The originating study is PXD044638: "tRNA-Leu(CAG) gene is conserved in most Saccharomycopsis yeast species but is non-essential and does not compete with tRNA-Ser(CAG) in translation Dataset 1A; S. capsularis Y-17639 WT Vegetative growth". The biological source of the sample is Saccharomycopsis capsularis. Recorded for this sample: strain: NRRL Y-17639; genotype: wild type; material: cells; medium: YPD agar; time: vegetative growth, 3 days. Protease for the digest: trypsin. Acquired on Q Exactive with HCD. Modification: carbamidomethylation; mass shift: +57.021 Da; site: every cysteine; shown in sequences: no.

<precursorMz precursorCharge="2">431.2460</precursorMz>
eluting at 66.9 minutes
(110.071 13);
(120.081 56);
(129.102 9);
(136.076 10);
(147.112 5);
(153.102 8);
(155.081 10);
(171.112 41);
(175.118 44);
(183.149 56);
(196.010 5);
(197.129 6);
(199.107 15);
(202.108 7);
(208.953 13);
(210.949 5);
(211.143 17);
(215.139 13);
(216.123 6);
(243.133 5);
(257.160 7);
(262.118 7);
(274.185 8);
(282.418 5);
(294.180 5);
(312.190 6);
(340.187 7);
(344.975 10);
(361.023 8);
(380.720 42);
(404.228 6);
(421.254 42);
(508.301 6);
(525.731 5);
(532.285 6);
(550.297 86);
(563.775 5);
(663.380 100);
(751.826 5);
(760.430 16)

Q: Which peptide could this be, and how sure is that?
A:
- TPLEFVR	99%

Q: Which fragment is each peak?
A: 120.081 (F immonium); 171.112 (a2); 175.118 (y1); 183.149 (internal PL-CO); 199.107 (b2); 211.143 (internal PL); 215.139 (internal LE-CO); 243.133 (internal LE); 257.160 (y2-NH3); 274.185 (y2); 294.180 (b3-H2O); 312.190 (b3); 340.187 (internal PLE); 380.720 (y6++); 404.228 (y3-NH3); 421.254 (y3); 532.285 (y4-H2O); 550.297 (y4); 663.380 (y5); 760.430 (y6)

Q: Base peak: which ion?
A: At m/z 663.380: y5, corresponding to the last 5 residues (LEFVR), charge 1+.

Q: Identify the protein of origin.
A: ATP-binding cassette family ATPase (DASC09_045850, A0AAV5QRS6, Saccharomycopsis crataegensis), residues 462 to 468.

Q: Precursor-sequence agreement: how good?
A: The calculated m/z comes out at 431.2451, for an error of +2.1 ppm.